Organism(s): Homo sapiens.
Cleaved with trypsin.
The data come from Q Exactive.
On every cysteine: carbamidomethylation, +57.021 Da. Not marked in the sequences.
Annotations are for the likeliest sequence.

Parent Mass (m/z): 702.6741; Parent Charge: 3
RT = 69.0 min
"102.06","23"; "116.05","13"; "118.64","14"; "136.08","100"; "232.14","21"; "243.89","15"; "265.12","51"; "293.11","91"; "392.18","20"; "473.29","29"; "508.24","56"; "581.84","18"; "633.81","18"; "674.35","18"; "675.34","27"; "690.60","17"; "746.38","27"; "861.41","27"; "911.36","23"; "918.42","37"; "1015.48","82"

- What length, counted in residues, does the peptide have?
  Number of residues: 18.

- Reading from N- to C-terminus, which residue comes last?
  It is arginine (R).

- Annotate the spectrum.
  232.14 [y2+ +GR]; 473.29 [y4+ +LQ]; 675.34 [y6+ +SD]; 746.38 [y7+ +A]; 861.41 [y8+ +D]; 918.42 [y9+ +G]; 1015.48 [y10+ +P]; 508.24 [y10++]; 293.11 [b2+ +YE]; 392.18 [b3+ +V]; 265.12 [a2+]; 102.06 [E immonium]; 136.08 [Y immonium]

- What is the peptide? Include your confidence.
  YEVLK[GG]TENPGDASDLQGR
Estimated confidence: 99%
Other possibilities: none in contention